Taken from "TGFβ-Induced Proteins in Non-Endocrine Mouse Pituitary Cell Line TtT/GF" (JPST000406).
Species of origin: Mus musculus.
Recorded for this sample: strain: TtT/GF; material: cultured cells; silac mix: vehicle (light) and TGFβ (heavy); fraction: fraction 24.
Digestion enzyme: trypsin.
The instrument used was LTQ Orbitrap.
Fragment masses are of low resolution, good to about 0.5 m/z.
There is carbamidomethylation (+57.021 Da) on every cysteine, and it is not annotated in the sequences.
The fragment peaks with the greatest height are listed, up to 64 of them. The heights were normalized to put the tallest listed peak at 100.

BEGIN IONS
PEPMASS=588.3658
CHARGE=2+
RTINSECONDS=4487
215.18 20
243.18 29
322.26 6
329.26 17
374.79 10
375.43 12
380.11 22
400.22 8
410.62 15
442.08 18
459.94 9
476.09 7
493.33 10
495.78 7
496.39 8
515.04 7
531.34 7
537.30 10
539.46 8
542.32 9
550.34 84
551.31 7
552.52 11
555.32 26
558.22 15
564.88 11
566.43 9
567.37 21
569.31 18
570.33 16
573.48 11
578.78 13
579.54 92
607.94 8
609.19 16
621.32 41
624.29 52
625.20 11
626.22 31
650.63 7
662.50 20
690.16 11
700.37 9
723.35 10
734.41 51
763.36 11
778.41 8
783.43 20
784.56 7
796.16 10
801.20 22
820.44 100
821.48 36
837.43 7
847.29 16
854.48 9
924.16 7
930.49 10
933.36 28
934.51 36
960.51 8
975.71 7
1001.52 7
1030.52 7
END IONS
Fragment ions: 380.11 [y3 +QAR(+6)] | 493.33 [y4 +L] | 550.34 [y5 +G] | 621.32 [y6 +A] | 734.41 [y7 +I] | 847.29 [y8 +L] | 960.51 [y9 +L] | 531.34 [y10^2 +T] | 329.26 [b3 +NTL] | 442.08 [b4 +L] | 555.32 [b5 +I] | 626.22 [b6 +A] | 476.09 [y4-NH3] | 537.30 [b5-H2O] | 778.41 [b8-H2O] | 579.54 [precursor-H2O^2] | 551.31 [y5+i]
Sequence: NTLLIAGLQAR(+6)
P(correct): 99%
Modified residues: a heavy SILAC label on R11
Error: +3.5 ppm
Intensity explained: 38%
Cleavages seen: 8 of 10
From protein: Dolichyl-diphosphooligosaccharide--protein glycosyltransferase 48 kDa subunit (Ddost, O54734)
Protein positions: 225-235